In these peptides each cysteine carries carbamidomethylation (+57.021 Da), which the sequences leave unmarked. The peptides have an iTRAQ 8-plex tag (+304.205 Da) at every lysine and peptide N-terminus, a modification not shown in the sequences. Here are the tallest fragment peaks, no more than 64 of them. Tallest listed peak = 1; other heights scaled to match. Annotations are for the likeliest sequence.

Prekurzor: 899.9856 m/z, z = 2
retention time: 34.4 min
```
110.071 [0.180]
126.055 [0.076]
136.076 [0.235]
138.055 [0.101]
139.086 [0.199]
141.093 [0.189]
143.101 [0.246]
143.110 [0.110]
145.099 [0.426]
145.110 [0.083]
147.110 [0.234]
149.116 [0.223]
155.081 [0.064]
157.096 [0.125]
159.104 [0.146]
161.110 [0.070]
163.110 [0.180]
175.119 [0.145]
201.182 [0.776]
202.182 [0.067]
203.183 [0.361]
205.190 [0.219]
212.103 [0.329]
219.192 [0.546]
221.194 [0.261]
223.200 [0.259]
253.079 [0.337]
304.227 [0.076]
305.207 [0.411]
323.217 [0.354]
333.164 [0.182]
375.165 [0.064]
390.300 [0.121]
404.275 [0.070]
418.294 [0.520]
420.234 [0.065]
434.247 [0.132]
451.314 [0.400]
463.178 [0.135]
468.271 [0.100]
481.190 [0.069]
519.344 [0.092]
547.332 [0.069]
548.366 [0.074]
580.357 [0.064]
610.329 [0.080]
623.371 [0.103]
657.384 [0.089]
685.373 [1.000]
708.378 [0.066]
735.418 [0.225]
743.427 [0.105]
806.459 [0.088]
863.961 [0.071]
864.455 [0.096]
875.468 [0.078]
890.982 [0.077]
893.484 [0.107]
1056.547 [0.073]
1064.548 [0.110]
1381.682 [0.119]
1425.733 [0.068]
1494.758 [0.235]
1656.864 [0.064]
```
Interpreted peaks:
y1 +K 451.314
y2 +E 580.357
y3 +Y 743.427
y6 +ASY 1064.548
y9 +TTD 1381.682
b1 +L 418.294
b2 +T 519.344
b4 +TD 735.418
b5 +A 806.459
b6 +S 893.484
b7 +Y 1056.547
b6-H2O 875.468
a1 390.300
parent-H2O 2+ 890.982
immonium Y 136.076
First choice: LTTDASYYEK
Estimated confidence: near certain, 99%
Runners-up: n/a
Elemental formula: C67[13C]14H127N17[15N]2O26 | Order not fixed by the main ion series: T3-D4

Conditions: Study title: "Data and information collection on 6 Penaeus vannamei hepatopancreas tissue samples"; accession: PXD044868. Organism of origin: Penaeus vannamei. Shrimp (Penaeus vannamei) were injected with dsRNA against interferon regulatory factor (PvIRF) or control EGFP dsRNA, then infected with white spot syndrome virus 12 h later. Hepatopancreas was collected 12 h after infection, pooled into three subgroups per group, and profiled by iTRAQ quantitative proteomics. Conditions of this sample: material: hepatopancreas; treatment: white spot syndrome virus infection; time: 12 h post infection. Protease for the digest: trypsin. Acquisition instrument: Q Exactive HF.